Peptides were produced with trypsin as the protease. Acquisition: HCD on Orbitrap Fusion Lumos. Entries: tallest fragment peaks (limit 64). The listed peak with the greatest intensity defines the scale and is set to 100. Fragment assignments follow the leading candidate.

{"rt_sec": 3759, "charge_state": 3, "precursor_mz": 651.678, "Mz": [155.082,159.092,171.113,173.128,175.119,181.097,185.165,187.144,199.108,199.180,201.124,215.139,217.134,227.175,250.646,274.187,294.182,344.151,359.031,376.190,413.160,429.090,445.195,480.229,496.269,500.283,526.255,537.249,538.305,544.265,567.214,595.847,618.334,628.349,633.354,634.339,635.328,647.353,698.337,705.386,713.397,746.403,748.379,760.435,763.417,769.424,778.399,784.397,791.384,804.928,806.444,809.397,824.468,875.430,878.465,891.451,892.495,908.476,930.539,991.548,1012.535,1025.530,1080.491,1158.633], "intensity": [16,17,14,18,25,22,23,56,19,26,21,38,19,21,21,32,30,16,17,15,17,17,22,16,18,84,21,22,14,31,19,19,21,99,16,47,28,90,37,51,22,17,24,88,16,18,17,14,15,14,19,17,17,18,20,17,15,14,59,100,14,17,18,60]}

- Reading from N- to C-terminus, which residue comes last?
  Arginine, written R.

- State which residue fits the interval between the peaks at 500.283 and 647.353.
  Measured gap 147.070 versus residue mass 147.068: a match to phenylalanine (F).

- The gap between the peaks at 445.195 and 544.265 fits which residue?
  The gap equals 99.070 and corresponds to valine (V), which has a residue mass of 99.068.

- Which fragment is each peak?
  - int PG, 155.082
- int GI, 171.113
- y1, 175.119
- a2, 187.144
- int IL-28, 199.180
- b2, 215.139
- int IL, 227.175
- y4(2+), 250.646
- y2, 274.187
- b4, 445.195
- int PGPPM, 480.229
- y4, 500.283
- b5-18, 526.255
- int PGPPMG, 537.249
- b5, 544.265
- y11(2+), 628.349
- y5, 647.353
- b7, 698.337
- y13(2+), 705.386
- y14-17(2+), 746.403
- y6, 760.435
- y8, 930.539
- b11, 1080.491
- y10, 1158.633

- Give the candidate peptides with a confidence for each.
  TLDDVPGPPMGILFPEVR
Match probability: 0.99

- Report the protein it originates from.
  Protein sidekick-2 (SDK2, Q58EX2), residues 1296 to 1313.

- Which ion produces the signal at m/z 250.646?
  That peak, m/z 250.646, is y4(2+): the last 4 residues (PEVR), charge 2+.

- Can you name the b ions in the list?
  b2, b4, b5, b7 and b11.